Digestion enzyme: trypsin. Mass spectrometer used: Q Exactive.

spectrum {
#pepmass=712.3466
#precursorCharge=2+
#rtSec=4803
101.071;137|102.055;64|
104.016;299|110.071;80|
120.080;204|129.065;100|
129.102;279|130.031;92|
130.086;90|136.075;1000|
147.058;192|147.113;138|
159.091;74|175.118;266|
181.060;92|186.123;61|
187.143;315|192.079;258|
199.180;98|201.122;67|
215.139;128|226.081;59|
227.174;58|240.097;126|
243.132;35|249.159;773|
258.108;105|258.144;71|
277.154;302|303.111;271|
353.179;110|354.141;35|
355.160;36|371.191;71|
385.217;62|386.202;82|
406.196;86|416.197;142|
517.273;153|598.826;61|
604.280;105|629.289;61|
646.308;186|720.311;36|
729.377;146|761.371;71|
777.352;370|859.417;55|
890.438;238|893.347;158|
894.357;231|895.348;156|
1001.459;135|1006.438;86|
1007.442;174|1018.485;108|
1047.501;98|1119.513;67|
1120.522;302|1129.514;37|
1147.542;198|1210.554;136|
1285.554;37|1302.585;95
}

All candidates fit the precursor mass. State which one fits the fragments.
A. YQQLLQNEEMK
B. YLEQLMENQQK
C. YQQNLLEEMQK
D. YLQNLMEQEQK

B, namely YLEQLMENQQK.

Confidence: confident, 99%
Annotation:
| m/z | ion |
|---|---|
| 101.071 | immonium Q |
| 102.055 | immonium E |
| 129.102 | y1-H2O+ |
| 130.086 | y1-NH3+ |
| 136.075 | immonium Y |
| 147.113 | y1+ |
| 215.139 | int. LE-CO |
| 240.097 | int. EQ-H2O |
| 243.132 | int. LE |
| 249.159 | a2+ |
| 258.108 | int. EQ |
| 258.144 | y2-NH3+ |
| 277.154 | b2+ |
| 353.179 | int. LEQ-H2O |
| 371.191 | int. LEQ |
| 385.217 | y3-H2O+ |
| 386.202 | y3-NH3+ |
| 406.196 | b3+ |
| 517.273 | y4+ |
| 629.289 | y5-NH3+ |
| 646.308 | y5+ |
| 777.352 | y6+ |
| 890.438 | y7+ |
| 1001.459 | y8-NH3+ |
| 1018.485 | y8+ |
| 1129.514 | y9-H2O+ |
| 1147.542 | y9+ |